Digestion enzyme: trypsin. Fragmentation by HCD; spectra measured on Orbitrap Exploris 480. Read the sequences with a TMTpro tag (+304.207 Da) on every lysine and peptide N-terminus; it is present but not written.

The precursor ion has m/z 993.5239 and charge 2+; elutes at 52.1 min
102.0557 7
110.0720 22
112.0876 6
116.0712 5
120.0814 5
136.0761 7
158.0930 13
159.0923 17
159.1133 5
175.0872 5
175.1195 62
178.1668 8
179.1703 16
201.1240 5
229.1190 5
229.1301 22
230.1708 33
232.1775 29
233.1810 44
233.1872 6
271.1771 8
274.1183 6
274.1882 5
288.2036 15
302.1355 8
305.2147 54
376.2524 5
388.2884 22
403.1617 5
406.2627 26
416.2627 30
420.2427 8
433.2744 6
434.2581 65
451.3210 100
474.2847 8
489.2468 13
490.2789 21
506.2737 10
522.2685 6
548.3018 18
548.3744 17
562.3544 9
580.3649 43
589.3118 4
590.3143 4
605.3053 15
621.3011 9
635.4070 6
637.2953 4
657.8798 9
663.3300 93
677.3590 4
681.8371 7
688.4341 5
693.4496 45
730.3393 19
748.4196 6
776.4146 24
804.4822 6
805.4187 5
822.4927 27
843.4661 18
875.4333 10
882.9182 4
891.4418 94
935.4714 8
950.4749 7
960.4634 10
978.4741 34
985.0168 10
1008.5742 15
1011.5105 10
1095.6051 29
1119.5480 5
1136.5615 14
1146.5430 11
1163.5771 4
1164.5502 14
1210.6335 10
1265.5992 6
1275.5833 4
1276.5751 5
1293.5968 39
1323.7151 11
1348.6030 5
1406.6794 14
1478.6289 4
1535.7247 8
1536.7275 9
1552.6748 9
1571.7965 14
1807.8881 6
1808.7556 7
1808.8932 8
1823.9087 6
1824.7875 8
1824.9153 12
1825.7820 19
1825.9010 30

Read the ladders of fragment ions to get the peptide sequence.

Precursor: m/z 993.5239; charge: 2+; neutral mass: 1985.033 Da.

The y-ion series, read from the C-terminus, with a start of 19.018 (water plus a proton):
y1 451.3210: +432.3032 = K(+304.21)
y2 580.3649: +129.0439 = E
y3 693.4496: +113.0847 = L/I
y4 822.4927: +129.0431 = E
y5 1008.5742: +186.0815 = W
y6 1095.6051: +87.0309 = S
y7 1210.6335: +115.0284 = D
y8 1323.7151: +113.0816 = L/I
Interval from the last y ion to the full peptide (MH+): 662.33 = a gap, not read here

b series | from N-terminus | start H+ (1.007):
b1 434.2581: +433.2508 = E with the terminal +304.21
b2 548.3018: +114.0437 = N
b3 663.3300: +115.0282 = D
b4 776.4146: +113.0846 = L/I
b5 891.4418: +115.0272 = D
b6 978.4741: +87.0323 = S
b7 1164.5502: +186.0761 = W
b8 1293.5968: +129.0466 = E
b9 1406.6794: +113.0826 = L/I
b10 1535.7247: +129.0453 = E
Final b -> MH+ less water: 432.31 = K(+304.21)

matched_peptide = ENDLDSWELEK; calculated_mass = 1985.024 Da. The masses do not tell L from I, so that choice is not read from the ladders.

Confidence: confident
Assigned peaks:
102.0557,imm E
159.0923,imm W
201.1240,internal-DL-CO
229.1190,internal-DL
274.1183,internal-SW
305.2147,tag ion
403.1617,internal-SWE
406.2627,a1
434.2581,b1
451.3210,y1
548.3018,b2
562.3544,y2-H2O
580.3649,y2
663.3300,b3
693.4496,y3
748.4196,a4
776.4146,b4
804.4822,y4-H2O
822.4927,y4
891.4418,b5
950.4749,a6
960.4634,b6-H2O
978.4741,b6
985.0168,precursor-NH3(2+)
1008.5742,y5
1095.6051,y6
1136.5615,a7
1146.5430,b7-H2O
1164.5502,b7
1210.6335,y7
1265.5992,a8
1275.5833,b8-H2O
1276.5751,b8-NH3
1293.5968,b8
1323.7151,y8
1406.6794,b9
1535.7247,b10
1536.7275,b10 13C